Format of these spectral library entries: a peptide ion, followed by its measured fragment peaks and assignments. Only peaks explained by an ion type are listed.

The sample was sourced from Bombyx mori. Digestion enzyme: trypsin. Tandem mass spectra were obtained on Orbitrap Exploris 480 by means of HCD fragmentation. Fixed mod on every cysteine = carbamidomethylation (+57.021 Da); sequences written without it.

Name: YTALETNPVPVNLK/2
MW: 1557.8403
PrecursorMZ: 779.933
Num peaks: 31
157.134 10 AL-CO internal
169.134 8 PV-CO internal
173.092 5 TA internal
185.129 9 AL internal
197.129 7 PV internal
216.098 5 TN internal
237.124 16 a2+
243.134 7 LE internal
247.108 40 b2-H2O+
260.197 5 y2+
265.119 12 b2+
286.178 6 TAL internal
311.172 19 NPV internal
314.173 4 ALE internal
318.146 50 b3-H2O+
336.156 15 b3+
357.216 4 y3-NH3+
374.241 16 y3+
415.220 4 TALE internal
421.246 6 a4+
424.256 12 PVNL internal
449.242 5 b4+
553.339 6 y5-NH3+
570.362 100 y5+
669.431 4 y6+
766.484 45 y7+
880.528 12 y8+
981.576 18 y9+
1110.620 14 y10+
1223.707 6 y11+
1294.744 5 y12+
Confidence: 90%

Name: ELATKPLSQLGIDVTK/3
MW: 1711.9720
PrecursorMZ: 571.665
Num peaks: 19
171.113 17 LG internal
183.150 21 PL-CO internal
211.144 12 PL internal
215.139 100 a2+
216.098 13 SQ internal
225.123 19 b2-H2O+
230.150 27 y2-H2O+
243.134 15 b2+
248.161 43 y2+
286.141 28 GID internal
347.229 17 y3+
462.259 25 y4+
537.318 12 y10++
575.346 12 y5+
632.363 91 y6+
735.436 13 b7-H2O+
745.446 43 y7+
960.539 15 y9+
1170.674 45 y11+
Confidence: 99%